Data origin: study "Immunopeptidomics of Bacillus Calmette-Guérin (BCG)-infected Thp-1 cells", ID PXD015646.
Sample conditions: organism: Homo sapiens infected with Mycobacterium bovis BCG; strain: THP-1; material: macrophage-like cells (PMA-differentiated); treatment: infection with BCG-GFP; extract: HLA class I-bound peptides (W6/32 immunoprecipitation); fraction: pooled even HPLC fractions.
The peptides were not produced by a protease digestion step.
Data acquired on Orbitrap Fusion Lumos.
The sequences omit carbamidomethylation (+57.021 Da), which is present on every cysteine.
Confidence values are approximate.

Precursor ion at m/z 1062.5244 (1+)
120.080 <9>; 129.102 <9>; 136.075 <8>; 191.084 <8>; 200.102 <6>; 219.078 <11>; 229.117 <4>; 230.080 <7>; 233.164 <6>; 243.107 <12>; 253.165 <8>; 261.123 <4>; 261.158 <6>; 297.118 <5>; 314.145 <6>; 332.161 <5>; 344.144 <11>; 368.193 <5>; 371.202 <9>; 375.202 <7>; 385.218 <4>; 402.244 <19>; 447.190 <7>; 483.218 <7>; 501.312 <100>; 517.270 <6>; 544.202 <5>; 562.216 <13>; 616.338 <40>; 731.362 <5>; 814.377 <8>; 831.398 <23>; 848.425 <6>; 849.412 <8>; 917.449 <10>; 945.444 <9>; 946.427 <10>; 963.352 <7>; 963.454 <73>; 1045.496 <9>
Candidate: SMLDDLRNV
Match confidence: 0.99
Chemical formula: C43H75N13O16S | Calculated monoisotopic mass: 1061.5175 Da | Error: -0.4 ppm | Order not fixed by the main ion series: S1-M2, L6-R7
Peak labels: 501.31 is y4, 616.34 is y5, 731.36 is y6, 219.08 is b2, 332.16 is b3, 447.19 is b4, 562.22 is b5, 831.40 is b7, 945.44 is b8, 544.20 is b5-H2O, 814.38 is b7-NH3, 191.08 is a2, 917.45 is a8, 1045.50 is p-NH3, 229.12 is internal LD, 344.14 is internal LDD, 385.22 is internal DLR